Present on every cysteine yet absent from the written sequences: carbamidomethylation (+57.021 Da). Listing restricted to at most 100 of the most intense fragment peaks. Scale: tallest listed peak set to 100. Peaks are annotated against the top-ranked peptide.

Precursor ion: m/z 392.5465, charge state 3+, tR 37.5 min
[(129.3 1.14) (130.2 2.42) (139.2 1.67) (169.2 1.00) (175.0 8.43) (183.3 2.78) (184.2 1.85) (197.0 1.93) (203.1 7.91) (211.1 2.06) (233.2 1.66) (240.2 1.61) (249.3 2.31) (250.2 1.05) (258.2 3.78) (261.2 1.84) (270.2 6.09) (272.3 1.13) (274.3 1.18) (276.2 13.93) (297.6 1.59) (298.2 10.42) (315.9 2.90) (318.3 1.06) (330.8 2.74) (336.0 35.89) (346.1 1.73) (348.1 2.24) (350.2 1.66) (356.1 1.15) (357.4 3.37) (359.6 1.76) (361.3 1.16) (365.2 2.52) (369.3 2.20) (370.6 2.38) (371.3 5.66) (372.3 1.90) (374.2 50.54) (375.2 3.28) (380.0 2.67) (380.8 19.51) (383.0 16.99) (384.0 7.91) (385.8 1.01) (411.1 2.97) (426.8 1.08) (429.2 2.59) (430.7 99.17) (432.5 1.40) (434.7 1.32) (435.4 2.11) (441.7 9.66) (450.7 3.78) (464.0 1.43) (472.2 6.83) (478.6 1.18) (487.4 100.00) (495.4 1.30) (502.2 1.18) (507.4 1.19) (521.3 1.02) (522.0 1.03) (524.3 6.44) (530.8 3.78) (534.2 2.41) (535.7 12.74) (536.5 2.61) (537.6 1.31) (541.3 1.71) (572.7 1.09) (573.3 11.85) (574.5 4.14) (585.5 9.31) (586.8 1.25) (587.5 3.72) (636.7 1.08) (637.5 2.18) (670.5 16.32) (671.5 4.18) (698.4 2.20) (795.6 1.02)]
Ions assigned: a2 at 175.0, b2 at 203.1, y2-H2O at 258.2, y2 at 276.2, b3-H2O at 298.2, y5++ at 330.8, y6++ at 374.2, b4 at 429.2, y7++ at 430.7, b8-H2O++ at 441.7, b8++ at 450.7, y8++ at 487.4, y9++ at 530.8
Proposed sequence: DSLISIRDEK 99%
Modifications: none
Chemical formula: C49H86N14O19
Calculated mass: 1174.6194 Da
Precursor error: -1.4 ppm
Bond coverage: 6 of 9
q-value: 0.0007
Protein match: Metabotropic glutamate receptor 1 (Grm1, P97772)
Organism: Mus musculus
Order taken from the database: I6-D8, E9-K10

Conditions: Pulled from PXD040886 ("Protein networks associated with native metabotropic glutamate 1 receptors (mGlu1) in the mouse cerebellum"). Sample: Mus musculus. The sample: material: cerebellum; treatment: immunoprecipitation with anti-mGlu1α antibody. The peptides result from digestion with trypsin. Tandem mass spectra were obtained on LTQ Orbitrap by means of CID fragmentation. Fragment tolerance: 0.5 m/z.